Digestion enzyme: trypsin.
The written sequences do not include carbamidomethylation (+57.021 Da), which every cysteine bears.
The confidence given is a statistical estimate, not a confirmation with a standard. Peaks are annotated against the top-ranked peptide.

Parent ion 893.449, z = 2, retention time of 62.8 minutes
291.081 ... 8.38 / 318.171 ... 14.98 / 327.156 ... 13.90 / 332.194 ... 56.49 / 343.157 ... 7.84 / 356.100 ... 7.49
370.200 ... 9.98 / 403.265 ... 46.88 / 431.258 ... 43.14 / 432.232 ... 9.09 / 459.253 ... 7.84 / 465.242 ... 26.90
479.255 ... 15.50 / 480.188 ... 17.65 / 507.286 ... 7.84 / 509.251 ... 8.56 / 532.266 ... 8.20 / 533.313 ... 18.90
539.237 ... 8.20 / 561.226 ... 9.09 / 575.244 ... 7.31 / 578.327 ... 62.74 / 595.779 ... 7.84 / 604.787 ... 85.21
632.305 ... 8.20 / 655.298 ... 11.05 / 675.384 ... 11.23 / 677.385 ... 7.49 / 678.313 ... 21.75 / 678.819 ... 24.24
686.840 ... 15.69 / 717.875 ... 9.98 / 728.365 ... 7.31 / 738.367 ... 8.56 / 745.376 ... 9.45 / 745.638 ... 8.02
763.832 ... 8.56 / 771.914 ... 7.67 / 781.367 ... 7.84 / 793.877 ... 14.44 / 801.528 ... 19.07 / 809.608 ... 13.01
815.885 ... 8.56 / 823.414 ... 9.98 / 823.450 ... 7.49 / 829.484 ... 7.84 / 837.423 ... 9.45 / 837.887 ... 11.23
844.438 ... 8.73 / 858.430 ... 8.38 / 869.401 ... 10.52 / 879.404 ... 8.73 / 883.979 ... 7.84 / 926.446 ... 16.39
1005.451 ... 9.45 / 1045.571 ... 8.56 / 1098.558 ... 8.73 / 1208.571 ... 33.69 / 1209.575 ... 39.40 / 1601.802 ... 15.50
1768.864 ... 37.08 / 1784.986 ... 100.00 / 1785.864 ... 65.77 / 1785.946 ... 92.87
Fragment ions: 332.194 is b3, 403.265 is a4, 431.258 is b4, 578.327 is b5, 595.779 is y12-H2O^2, 604.787 is y12^2, 675.384 is b6, 678.313 is y13^2, 678.819 is y13^2 13C, 781.367 is y7-NH3, 869.401 is y8, 926.446 is y9, 1098.558 is b11-H2O, 1208.571 is y12, 1209.575 is y12 13C, 1601.802 is y15
Peptide call: IAFVFPGQGAQYTGMAK, probability 0.90
Explained intensity: 39%
Cleavages seen: 7 of 16
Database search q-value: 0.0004
Stretches of unproven order: I1-A2, G7-Q8, A10-K17